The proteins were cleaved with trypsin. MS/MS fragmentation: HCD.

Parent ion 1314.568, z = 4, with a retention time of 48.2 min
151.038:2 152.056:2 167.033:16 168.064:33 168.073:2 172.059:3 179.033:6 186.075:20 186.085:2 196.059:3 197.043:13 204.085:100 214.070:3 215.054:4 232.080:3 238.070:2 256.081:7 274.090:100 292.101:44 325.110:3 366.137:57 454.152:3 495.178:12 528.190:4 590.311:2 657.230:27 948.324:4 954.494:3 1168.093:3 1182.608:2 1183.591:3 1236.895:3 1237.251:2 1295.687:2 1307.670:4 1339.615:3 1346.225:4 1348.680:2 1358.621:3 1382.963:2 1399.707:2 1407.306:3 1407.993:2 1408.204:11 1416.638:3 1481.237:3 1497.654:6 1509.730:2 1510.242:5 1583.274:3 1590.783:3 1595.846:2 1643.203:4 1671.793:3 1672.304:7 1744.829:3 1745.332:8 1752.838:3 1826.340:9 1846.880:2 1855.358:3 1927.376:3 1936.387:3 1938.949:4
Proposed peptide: none found
Measured neutral mass: 5254.243 Da